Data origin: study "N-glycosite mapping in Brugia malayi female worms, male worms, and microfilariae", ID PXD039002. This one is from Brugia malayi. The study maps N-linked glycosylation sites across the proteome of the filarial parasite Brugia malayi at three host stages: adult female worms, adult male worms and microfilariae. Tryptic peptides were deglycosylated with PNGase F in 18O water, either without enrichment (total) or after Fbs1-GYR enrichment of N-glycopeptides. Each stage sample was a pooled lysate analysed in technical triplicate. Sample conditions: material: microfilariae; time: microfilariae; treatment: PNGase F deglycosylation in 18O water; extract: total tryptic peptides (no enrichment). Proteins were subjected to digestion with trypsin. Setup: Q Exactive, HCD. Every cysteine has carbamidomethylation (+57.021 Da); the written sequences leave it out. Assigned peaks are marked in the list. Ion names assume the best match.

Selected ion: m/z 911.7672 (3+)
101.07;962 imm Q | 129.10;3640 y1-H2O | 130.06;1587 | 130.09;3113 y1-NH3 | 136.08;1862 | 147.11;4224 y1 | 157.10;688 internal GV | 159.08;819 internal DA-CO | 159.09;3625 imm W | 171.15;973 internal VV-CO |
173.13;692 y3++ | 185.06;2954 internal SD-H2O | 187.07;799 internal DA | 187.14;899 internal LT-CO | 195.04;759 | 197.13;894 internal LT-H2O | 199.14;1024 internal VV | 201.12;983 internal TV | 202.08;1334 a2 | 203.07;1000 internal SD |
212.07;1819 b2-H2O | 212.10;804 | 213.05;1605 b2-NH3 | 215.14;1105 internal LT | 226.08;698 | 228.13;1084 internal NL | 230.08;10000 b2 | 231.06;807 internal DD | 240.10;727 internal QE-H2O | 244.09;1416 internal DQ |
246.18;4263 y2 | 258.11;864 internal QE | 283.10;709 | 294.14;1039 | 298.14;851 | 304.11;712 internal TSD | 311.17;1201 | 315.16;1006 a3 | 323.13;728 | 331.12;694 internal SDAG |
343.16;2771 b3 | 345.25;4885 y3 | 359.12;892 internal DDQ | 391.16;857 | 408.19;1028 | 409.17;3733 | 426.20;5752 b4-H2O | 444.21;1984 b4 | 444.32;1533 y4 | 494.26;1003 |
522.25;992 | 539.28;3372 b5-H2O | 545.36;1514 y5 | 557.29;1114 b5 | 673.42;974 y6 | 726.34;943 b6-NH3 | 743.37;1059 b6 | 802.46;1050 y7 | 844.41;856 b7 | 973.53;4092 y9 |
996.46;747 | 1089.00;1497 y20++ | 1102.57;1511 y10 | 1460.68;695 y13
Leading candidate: DNLTLWTSDAGVDDQEGNEQTVVVK (0.99)
Modifications: none
Calculated mass: 2732.2777 Da
Matched intensity: 83%
Precursor neutral mass: 2732.280 Da